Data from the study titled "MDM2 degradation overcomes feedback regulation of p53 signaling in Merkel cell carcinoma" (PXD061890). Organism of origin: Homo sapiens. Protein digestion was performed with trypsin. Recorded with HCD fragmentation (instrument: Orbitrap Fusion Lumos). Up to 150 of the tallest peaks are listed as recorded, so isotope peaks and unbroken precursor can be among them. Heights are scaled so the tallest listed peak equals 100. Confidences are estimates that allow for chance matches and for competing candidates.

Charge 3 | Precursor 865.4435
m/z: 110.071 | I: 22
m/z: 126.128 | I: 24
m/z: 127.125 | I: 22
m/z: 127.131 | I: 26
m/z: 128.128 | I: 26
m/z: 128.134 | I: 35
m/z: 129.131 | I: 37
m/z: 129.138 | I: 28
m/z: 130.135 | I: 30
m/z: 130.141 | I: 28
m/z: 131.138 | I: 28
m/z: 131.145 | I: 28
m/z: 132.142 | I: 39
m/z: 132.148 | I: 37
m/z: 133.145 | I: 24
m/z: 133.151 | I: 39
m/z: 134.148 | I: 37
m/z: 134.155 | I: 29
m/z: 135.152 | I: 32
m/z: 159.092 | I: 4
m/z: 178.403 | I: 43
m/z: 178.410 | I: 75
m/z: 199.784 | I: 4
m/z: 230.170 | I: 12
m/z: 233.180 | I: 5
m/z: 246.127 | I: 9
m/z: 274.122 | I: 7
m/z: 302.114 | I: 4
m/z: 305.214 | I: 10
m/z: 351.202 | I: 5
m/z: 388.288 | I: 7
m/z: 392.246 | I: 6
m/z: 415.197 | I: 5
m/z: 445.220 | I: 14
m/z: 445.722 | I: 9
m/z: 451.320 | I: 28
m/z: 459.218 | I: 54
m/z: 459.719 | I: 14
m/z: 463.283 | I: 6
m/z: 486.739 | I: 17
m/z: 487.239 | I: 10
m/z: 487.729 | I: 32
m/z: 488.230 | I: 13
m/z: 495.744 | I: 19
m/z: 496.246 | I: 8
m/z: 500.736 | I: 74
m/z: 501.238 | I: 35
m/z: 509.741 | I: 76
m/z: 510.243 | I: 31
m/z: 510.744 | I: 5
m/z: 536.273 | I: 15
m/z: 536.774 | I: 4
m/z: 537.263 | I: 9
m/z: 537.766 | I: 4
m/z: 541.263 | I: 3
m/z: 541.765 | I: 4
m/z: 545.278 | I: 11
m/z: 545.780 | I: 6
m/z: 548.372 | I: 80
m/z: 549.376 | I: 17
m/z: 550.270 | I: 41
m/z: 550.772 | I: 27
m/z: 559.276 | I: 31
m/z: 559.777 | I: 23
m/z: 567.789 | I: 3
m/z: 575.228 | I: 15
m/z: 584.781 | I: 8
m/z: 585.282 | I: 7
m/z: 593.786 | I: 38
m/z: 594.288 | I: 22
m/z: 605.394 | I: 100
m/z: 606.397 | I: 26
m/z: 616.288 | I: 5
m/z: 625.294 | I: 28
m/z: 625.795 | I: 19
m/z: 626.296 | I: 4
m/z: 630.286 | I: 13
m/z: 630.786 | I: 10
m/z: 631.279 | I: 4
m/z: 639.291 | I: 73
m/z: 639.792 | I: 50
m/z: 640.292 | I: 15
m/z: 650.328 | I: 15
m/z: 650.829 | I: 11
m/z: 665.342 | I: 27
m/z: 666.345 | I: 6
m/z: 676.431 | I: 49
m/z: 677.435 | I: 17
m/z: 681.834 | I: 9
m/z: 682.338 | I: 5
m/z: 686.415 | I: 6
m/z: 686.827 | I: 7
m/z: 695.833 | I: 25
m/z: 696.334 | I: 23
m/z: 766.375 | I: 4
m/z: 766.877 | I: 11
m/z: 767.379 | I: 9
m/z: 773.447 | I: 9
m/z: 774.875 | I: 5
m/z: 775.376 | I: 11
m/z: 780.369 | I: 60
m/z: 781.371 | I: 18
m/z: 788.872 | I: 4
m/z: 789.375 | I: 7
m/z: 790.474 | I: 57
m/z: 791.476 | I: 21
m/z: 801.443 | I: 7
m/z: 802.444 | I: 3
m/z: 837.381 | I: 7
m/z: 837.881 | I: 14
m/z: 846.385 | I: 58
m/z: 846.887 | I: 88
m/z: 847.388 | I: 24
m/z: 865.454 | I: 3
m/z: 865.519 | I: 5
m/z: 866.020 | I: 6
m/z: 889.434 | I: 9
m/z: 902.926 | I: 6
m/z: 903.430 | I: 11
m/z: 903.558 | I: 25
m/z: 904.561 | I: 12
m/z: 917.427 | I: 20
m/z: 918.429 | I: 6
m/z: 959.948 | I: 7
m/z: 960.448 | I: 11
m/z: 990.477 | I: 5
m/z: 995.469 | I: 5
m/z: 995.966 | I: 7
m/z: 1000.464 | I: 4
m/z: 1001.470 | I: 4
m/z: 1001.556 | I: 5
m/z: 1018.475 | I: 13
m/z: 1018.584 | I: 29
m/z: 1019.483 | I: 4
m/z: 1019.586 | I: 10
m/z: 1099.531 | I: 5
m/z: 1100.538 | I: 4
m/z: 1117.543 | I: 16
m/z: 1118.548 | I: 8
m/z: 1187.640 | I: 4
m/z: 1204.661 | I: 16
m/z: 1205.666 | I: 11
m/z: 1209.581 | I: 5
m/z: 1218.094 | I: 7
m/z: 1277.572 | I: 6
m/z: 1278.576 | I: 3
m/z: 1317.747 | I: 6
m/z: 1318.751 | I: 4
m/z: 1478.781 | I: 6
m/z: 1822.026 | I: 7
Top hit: (+304.21)-SASDDHTVC(+57.02)LWDINAGPK(+304.21) (high)
Mods: a TMTpro tag on the N-terminus, carbamidomethylation on C9 and a TMTpro tag on K18
Theoretical neutral mass: 2593.3092 Da
From protein: Histone-binding protein RBBP7 (RBBP7, Q16576)
Protein positions: 194-211
Protein's organism: Homo sapiens
Observed mass: 2593.309 Da
Specificity: one end was not made by the enzyme
Ion assignments: 451.320 y1+, 548.372 y2+, 605.394 y3+, 676.431 y4+, 790.474 y5+, 903.558 y6+, 1018.584 y7+, 1204.661 y8+, 1317.747 y9+, 682.338 y15+++, 392.246 b1+, 463.283 b2+, 665.342 b4+, 780.369 b5+, 917.427 b6+, 459.218 b6++, 1018.475 b7+, 509.741 b7++, 1117.543 b8+, 559.276 b8++, 1277.572 b9+, 639.291 b9++, 695.833 b10++, 788.872 b11++, 846.385 b12++, 902.926 b13++, 959.948 b14++, 995.469 b15++, 773.447 y5-NH3+, 1001.556 y7-NH3+, 1187.640 y8-NH3+, 1000.464 b7-H2O+, 500.736 b7-H2O++, 1099.531 b8-H2O+, 550.270 b8-H2O++, 630.286 b9-H2O++, 686.827 b10-H2O++, 837.381 b12-H2O++, 889.434 a6+, 990.477 a7+, 246.127 int(C(+57.02)L-CO), 274.122 int(C(+57.02)L), 302.114 int(WD), 415.197 int(LWD), 575.228 int(C(+57.02)LWD), 110.071 Imm-H, 159.092 Imm-W, 305.214 cleaved tag, 126.128 reporter ion, 127.125 reporter ion, 127.131 reporter ion, 128.128 reporter ion, 128.134 reporter ion, 129.131 reporter ion, 129.138 reporter ion, 130.135 reporter ion, 130.141 reporter ion, 131.138 reporter ion, 131.145 reporter ion, 132.142 reporter ion, 132.148 reporter ion, 133.145 reporter ion, 133.151 reporter ion, 134.148 reporter ion, 134.155 reporter ion, 135.152 reporter ion, 459.719 b6++ iso1, 501.238 b7-H2O++ iso1, 510.243 b7++ iso1, 510.744 b7++ iso2, 549.376 y2+ iso1, 550.772 b8-H2O++ iso1, 559.777 b8++ iso1, 606.397 y3+ iso1, 630.786 b9-H2O++ iso1, 639.792 b9++ iso1, 640.292 b9++ iso2, 666.345 b4+ iso1, 677.435 y4+ iso1, 696.334 b10++ iso1, 781.371 b5+ iso1, 789.375 b11++ iso1, 791.476 y5+ iso1, 846.887 b12++ iso1, 847.388 b12++ iso2, 903.430 b13++ iso1, 904.561 y6+ iso1, 918.429 b6+ iso1, 960.448 b14++ iso1, 995.966 b15++ iso1, 1001.470 b7-H2O+ iso1, 1019.483 b7+ iso1, 1019.586 y7+ iso1, 1100.538 b8-H2O+ iso1, 1118.548 b8+ iso1, 1205.666 y8+ iso1, 1278.576 b9+ iso1, 1318.751 y9+ iso1